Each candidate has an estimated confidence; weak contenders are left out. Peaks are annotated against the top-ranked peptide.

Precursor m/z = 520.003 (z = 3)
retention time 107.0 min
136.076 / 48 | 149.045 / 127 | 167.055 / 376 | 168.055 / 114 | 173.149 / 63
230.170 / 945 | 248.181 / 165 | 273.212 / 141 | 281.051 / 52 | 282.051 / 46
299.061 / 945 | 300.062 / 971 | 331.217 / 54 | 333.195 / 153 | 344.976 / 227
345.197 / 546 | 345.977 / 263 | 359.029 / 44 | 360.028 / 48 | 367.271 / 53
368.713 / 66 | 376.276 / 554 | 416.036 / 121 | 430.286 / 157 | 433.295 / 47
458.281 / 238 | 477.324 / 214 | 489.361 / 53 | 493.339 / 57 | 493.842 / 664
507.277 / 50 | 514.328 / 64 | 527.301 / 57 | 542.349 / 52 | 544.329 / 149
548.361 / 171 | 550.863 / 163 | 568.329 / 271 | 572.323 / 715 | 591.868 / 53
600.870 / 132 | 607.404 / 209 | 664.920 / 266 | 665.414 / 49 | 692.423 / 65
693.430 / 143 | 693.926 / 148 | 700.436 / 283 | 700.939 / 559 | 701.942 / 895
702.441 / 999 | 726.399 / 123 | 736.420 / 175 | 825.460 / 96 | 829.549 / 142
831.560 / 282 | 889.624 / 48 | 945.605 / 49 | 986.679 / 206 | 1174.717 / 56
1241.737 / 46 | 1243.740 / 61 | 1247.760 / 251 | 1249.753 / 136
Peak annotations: 230.17 whole tag, 345.20 b1, 367.27 y2(2+), 376.28 y1, 430.29 a2, 458.28 b2, 493.84 y5(2+), 514.33 p-17(3+), 542.35 y6-17(2+), 544.33 a3, 550.86 y6(2+), 572.32 b3, 591.87 b7(2+), 607.40 y7(2+), 726.40 b5, 825.46 b6, 889.62 y4, 986.68 y5
Assignment: (tmt)-DLNPGVK(tmt)K(tmt) (99%)
Calculated monoisotopic mass: 1556.9859 Da
Intensity explained: 34%
Cleavages seen: 7 of 7
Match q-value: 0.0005
Species: Homo sapiens
Observed mass: 1556.987 Da
Order not fixed by the main ion series: none

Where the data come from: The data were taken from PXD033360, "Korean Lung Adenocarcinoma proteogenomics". The sample was taken from Homo sapiens. Conditions of this sample: material: lung tissue; clinical group: never-smoker lung adenocarcinoma without EGFR or ALK alteration; extract: tryptic peptides, high-pH reversed-phase fraction, global proteome; fraction: 12. Digested with trypsin. Fragmentation by HCD; spectra measured on Q Exactive.